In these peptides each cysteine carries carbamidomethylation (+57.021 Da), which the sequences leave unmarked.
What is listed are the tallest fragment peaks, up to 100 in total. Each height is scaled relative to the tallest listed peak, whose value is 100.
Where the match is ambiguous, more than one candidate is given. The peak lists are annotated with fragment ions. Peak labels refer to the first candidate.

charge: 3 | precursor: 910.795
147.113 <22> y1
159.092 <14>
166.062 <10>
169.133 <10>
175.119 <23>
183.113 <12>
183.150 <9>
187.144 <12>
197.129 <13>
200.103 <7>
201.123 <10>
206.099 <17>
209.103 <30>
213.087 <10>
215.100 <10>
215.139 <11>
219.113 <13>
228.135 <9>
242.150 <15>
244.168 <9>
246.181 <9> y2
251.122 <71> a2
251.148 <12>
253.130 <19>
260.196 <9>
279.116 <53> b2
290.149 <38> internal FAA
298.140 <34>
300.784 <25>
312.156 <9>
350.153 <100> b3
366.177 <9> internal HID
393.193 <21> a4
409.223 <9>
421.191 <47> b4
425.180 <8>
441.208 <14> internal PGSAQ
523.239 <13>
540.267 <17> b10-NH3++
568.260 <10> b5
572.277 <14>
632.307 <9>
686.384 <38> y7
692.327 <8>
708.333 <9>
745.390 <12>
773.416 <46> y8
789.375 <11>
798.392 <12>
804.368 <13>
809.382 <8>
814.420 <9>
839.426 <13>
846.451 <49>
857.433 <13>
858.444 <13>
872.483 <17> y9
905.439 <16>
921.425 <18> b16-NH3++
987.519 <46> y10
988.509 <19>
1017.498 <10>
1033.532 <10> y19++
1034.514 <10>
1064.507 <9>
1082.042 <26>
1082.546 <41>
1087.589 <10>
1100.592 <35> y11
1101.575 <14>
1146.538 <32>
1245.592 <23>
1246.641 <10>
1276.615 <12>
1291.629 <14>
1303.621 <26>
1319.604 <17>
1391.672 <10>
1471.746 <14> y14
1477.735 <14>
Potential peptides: {"MFAAFPTTKTYFSHIDVSPGSAQVK": "99%"}
Modified residues: none; Calculated monoisotopic mass: 2729.3523 Da; Intensity explained: 42%; Order not shown by the fragments: M1-F2, T7-Y11, F12-H14, P19-Q23

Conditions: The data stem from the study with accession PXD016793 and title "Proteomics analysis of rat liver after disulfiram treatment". organism=Rattus norvegicus. Experimental condition: strain: Sprague-Dawley; material: liver; treatment: disulfiram; dose: 100 mg/kg body weight; medium: standard diet; time: 12 weeks. Digestion was done with trypsin. Instrument used: Q Exactive. Fragmentation used: HCD.